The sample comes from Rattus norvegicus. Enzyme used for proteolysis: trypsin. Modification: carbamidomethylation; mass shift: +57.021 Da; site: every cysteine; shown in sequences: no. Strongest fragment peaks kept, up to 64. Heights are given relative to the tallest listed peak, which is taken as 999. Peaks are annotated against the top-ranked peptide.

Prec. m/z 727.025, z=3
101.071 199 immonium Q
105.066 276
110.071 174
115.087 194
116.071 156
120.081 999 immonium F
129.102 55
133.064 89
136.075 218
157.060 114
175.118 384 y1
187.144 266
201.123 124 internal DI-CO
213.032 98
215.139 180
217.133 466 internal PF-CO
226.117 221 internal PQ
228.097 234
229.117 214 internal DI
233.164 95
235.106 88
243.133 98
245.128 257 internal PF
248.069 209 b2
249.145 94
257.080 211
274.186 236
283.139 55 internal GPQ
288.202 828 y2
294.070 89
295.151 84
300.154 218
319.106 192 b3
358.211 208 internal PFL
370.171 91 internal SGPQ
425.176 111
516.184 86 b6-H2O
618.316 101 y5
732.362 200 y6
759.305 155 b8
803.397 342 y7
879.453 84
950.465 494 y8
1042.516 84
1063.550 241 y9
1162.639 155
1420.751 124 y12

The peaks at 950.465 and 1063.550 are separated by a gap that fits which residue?
That is a gap of 113.085, so it matches leucine or isoleucine (L/I) (residue mass 113.084).

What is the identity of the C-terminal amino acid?
R, that is, arginine.

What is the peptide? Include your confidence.
SCAASGPQPFLLFANSQDIR - 0.99

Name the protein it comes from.
Pro-epidermal growth factor (Egf, A0A1W2Q6M4), residues 476 to 495.

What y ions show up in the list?
y1, y2, y5, y6, y7, y8, y9 and y12.